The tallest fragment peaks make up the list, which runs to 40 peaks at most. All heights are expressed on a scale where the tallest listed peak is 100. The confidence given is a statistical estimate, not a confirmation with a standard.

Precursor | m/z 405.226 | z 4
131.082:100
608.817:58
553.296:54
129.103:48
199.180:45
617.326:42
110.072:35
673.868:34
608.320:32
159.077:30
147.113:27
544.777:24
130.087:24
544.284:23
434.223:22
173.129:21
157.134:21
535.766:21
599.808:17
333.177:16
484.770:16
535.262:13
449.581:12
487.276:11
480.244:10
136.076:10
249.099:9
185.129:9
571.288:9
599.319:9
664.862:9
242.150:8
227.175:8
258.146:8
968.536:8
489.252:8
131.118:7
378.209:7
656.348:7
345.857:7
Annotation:
ion	m/z
y1	147.11
y3	333.18
y4	434.22
y5	571.29
y8	968.54
y8^2+	484.77
y9^2+	553.30
y10^2+	617.33
y11^2+	673.87
y11^3+	449.58
y12^3+	487.28
b2	159.08
y1-H2O	129.10
y1-NH3	130.09
y2-H2O	258.15
y9-NH3^2+	544.78
y10-H2O^2+	608.32
y10-NH3^2+	608.82
y11-H2O^2+	664.86
a2	131.08
int. AL-CO	157.13
int. AL	185.13
int. LI-CO	199.18
int. LI	227.18
int. IQ	242.15
imm H	110.07
Suggested sequence: SALIQHQRIHTGEK (0.99)
Theoretical neutral mass: 1616.8747 Da
Explained intensity: 81%
Cleavages seen: 9 of 13

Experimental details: Experimental condition: run type: standard. For these spectra the fragmentation method was HCD. Material: synthetic peptides.